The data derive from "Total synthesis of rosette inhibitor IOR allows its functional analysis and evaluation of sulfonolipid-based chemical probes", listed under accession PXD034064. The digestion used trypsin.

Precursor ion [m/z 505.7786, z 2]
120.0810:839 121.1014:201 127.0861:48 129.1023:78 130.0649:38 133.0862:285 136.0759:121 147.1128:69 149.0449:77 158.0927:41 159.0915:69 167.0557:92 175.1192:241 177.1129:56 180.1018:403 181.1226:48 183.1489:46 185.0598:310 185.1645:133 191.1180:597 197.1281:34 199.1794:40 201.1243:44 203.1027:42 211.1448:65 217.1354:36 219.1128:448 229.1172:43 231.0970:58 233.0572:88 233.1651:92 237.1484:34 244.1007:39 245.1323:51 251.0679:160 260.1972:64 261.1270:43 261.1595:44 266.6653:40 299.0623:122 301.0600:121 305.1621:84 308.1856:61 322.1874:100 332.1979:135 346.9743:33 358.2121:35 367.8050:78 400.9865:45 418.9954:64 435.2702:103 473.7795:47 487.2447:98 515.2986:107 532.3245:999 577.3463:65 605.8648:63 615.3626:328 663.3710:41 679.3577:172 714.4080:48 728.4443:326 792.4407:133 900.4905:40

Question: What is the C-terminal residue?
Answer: Arginine, symbol R.

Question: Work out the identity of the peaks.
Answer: y1 (175.1192), y2 (322.1874), y3 (435.2702), y4 (532.3245), y4++ (266.6653), y5 (679.3577), y6 (792.4407), b2 (219.1128), b3 (332.1979), y1-NH3 (158.0927), y2-NH3 (305.1621), y4-NH3 (515.2986), y5-CH4SO (615.3626), y6-CH4SO (728.4443), a2 (191.1180), parent-CH4SO++ (473.7795), internal PL-CO (183.1489), internal PL (211.1448), internal FL-CO (233.1651), internal LM[+15.9949] (261.1270), internal FL (261.1595), internal PLF (358.2121), F immonium (120.0810)

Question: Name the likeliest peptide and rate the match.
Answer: AFLM[+15.9949]PLFR, high

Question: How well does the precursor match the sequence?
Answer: Calculated m/z: 505.7782; error: +0.7 ppm.

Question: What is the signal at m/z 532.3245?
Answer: The identity of the m/z 532.3245 peak is y4: the last 4 residues (PLFR), charge 1+.

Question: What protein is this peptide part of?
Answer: Uncharacterized protein (PTSG_05429, F2UAE8, Salpingoeca rosetta), residues 341 to 348.

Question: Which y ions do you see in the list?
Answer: y1, y2, y3, y4, y5 and y6.